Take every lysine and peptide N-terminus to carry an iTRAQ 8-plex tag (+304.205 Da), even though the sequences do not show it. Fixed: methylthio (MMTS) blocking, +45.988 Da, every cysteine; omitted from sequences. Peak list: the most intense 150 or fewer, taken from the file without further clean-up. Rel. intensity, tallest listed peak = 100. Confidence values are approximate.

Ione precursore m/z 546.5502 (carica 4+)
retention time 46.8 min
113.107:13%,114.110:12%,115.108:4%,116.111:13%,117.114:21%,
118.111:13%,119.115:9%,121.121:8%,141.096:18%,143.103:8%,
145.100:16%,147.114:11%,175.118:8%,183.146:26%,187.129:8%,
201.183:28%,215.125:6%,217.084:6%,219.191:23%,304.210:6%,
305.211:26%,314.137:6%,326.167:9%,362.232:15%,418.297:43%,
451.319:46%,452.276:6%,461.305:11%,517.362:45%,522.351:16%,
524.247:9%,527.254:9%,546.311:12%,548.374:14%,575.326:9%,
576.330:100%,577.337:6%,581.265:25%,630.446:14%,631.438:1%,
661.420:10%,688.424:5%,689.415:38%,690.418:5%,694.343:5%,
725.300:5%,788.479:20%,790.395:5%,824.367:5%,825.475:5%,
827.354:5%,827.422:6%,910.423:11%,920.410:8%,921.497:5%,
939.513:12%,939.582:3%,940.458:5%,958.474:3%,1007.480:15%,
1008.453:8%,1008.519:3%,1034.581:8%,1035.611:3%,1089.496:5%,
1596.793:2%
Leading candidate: GVDIVMDPLGGSDTAK (99%)
Modifications: only the fixed ones | Elemental formula: C80[13C]14H159N23[15N]2O31S | Mass error: -2.2 ppm | Matched intensity: 48% | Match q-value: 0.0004 | Source protein: Synaptic vesicle membrane protein VAT-1 homolog (VAT1, Q99536) | Position in protein: 256-271
Interpreted peaks: 451.32 is y1, 522.35 is y2, 825.48 is y5, 939.51 is y7, 575.33 is y9++, 362.23 is b1, 461.31 is b2, 576.33 is b3, 689.42 is b4, 788.48 is b5, 921.50 is y7-H2O, 1034.58 is y8-H2O, 661.42 is a4, 305.21 is tag ion, 113.11 is tag reporter, 114.11 is tag reporter, 115.11 is tag reporter, 116.11 is tag reporter, 117.11 is tag reporter, 118.11 is tag reporter, 119.12 is tag reporter, 121.12 is tag reporter, 577.34 is b3 isotope, 690.42 is b4 isotope

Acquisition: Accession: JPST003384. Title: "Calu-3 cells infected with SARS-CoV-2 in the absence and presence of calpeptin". The biological material was derived from Homo sapiens. Experimental condition: strain: Calu-3; material: cells. Enzyme used for proteolysis: trypsin. Instrument used: TripleTOF 5600.